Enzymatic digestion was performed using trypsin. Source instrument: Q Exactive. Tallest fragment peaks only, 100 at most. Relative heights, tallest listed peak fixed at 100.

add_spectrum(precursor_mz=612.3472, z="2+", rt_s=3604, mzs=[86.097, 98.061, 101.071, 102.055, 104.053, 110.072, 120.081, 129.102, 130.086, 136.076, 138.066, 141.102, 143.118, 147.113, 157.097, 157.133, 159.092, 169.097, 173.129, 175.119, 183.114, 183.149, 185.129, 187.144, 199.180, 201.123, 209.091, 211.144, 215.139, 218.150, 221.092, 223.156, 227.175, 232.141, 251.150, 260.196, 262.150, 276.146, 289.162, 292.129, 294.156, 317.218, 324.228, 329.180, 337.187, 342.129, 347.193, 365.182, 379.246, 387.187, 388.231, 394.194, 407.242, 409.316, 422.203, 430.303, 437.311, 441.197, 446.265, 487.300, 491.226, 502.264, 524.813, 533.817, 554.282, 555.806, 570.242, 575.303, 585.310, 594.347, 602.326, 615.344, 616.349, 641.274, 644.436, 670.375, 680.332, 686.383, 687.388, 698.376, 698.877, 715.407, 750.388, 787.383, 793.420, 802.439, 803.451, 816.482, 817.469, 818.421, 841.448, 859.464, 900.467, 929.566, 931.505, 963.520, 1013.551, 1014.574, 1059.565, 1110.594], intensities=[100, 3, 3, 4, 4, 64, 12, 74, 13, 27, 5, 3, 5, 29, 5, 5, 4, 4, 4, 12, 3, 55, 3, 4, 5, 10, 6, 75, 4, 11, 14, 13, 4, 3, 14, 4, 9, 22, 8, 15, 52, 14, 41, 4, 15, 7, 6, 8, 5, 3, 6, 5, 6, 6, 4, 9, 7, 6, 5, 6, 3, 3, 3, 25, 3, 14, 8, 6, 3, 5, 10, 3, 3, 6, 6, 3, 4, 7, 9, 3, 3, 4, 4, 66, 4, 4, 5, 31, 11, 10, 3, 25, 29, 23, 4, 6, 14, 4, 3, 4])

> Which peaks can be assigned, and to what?
147.11 = y1 | 218.15 = y2 | 347.19 = y3 | 446.27 = y4 | 575.30 = y5 | 787.38 = y7 | 394.19 = y7++ | 900.47 = y8 | 1013.55 = y9 | 1110.59 = y10 | 555.81 = y10++ | 211.14 = b2 | 324.23 = b3 | 437.31 = b4 | 129.10 = y1-H2O | 130.09 = y1-NH3 | 201.12 = y2-NH3 | 329.18 = y3-H2O | 1059.57 = b10-H2O | 183.15 = a2 | 409.32 = a4 | 342.13 = int PDE | 441.20 = int PDEV | 570.24 = int PDEVE | 641.27 = int PDEVEA | 86.10 = imm. L/I | 102.06 = imm. E

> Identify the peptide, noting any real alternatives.
LPILPDEVEAK
ID confidence: firm, 99%
Probable co-eluting peptide: YGALMALETPR, 2+, precursor 611.32. Ions: 175.12 = y1 | 221.09 = b2 | 292.13 = b3 | 502.26 = y4 | 615.34 = y5 | 686.38 = y6